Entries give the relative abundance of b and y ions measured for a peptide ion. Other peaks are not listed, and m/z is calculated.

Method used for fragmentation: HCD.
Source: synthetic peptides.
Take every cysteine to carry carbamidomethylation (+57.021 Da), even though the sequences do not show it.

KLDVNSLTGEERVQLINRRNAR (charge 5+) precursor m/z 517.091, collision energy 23
529.280 136 b10++
570.987 318 y14+++
604.670 999 y15+++
642.364 91 y16+++
657.357 182 b6
671.375 91 y17+++
709.389 45 y18+++

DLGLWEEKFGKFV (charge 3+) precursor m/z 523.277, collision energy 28
118.086 20 y1
229.118 170 b2
265.155 90 y2
286.140 80 b3
399.224 10 b4
450.271 20 y4
492.263 20 y8++
585.303 290 b5
597.340 30 y5
641.845 70 y10++
670.356 999 y11++
725.434 20 y6
854.477 30 y7
983.520 40 y8
1169.599 20 y9

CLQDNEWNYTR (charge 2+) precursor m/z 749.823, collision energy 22
175.119 180 y1
274.122 869 b2
276.167 420 y2
402.181 490 b3
439.230 380 y3
517.208 220 b4
553.273 529 y4
613.265 410 y9++
631.250 110 b5
669.807 110 y10++
739.352 709 y5
760.293 220 b6
868.395 270 y6
946.372 100 b7
982.438 320 y7
1060.415 50 b8
1097.465 769 y8
1223.479 80 b9
1225.523 999 y9
1324.526 20 b10
1338.607 20 y10

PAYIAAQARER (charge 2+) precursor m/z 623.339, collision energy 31
169.097 589 b2
175.119 729 y1
304.162 100 y2
332.160 999 b3
365.701 30 y6++
401.220 60 y7++
445.245 280 b4
457.762 60 y8++
460.263 30 y3
516.282 200 b5
531.300 90 y4
539.294 430 y9++
574.812 250 y10++
587.319 100 b6
659.358 140 y5
715.377 40 b7
730.395 200 y6
801.433 410 y7
914.517 150 y8
942.516 60 b9
1071.558 360 b10
1077.580 100 y9
1148.617 30 y10

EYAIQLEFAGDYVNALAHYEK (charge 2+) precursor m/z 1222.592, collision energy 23
576.278 500 y4
647.315 500 y5
718.377 500 b6
847.420 500 b7
945.479 500 y8
984.479 500 y17++
1065.525 500 b9
1207.611 999 y10
1379.659 999 y12

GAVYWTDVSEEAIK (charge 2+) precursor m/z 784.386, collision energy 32
129.066 40 b2
147.113 90 y1
228.134 829 b3
260.197 70 y2
331.234 120 y3
391.198 110 b4
460.277 140 y4
577.277 90 b5
589.319 90 y5
676.351 330 y6
678.325 20 b6
775.420 250 y7
890.447 370 y8
991.494 999 y9
1177.573 699 y10
1340.637 280 y11

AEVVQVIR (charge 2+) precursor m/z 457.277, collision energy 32
175.119 330 y1
201.087 999 b2
288.203 110 y2
300.155 260 b3
307.703 50 y5++
387.271 210 y3
399.224 20 b4
515.330 779 y4
527.282 10 b5
614.398 959 y5
713.467 849 y6
842.509 40 y7

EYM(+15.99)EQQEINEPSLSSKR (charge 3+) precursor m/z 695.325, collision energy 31
175.119 120 y1
293.113 40 b2
339.201 70 y6++
387.727 410 y7++
390.246 80 y3
477.278 180 y4
509.270 70 y9++
565.812 70 y10++
590.362 70 y5
630.333 90 y11++
677.394 170 y6
694.362 140 y12++
758.392 70 y13++
774.447 999 y7
822.913 110 y14++
896.431 60 y15++
903.489 170 y8
954.351 60 b7
1017.532 340 y9
1130.616 130 y10
1259.659 60 y11
1387.718 50 y12

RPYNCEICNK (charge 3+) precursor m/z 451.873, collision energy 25
147.113 50 y1
211.097 20 y3++
254.161 430 b2
261.156 180 y2
266.137 90 b4++
267.639 70 y4++
332.160 50 y5++
346.153 130 b5++
410.674 100 b6++
412.175 120 y6++
417.224 300 b3
421.186 719 y3
467.216 20 b7++
469.197 10 y7++
531.267 579 b4
534.270 999 y4
550.729 10 y8++
663.313 340 y5
691.298 230 b5
820.341 230 b6
823.344 120 y6
933.425 20 b7
937.387 10 y7

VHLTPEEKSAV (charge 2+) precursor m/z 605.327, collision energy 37
118.086 30 y1
189.123 30 y2
237.135 999 b2
276.155 20 y3
350.219 370 b3
380.198 80 y7++
404.250 110 y4
451.266 130 b4
533.293 60 y5
546.788 20 b10++
555.793 40 y10++
662.336 10 y6
677.362 20 b6
759.388 150 y7
806.404 30 b7
860.436 70 y8
973.520 40 y9

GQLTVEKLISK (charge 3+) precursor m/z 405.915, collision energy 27
147.113 100 y1
186.087 470 b2
230.660 20 y4++
234.145 190 y2
294.708 30 y5++
299.171 30 b3
347.229 110 y3
359.229 50 y6++
408.763 270 y7++
459.287 659 y8++
460.313 140 y4
515.829 999 y9++
588.408 140 y5
717.451 370 y6
816.519 290 y7
917.567 120 y8

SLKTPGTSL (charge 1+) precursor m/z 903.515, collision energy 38
132.102 30 y1
201.123 120 b2
219.134 210 y2
320.182 110 y3
329.218 90 b3
377.203 30 y4
430.266 480 b4
474.256 999 y5
575.304 180 y6
584.340 40 b6
685.388 40 b7
703.398 60 y7

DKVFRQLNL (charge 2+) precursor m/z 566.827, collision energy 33
132.102 60 y1
244.129 320 b2
246.145 120 y2
343.198 240 b3
387.716 40 b6++
444.259 110 b7++
487.287 30 y4
490.266 20 b4
501.280 130 b8++
509.314 100 y8++
643.389 150 y5
646.367 60 b5
774.426 110 b6
790.457 959 y6
887.510 210 b7
889.525 999 y7
1001.553 90 b8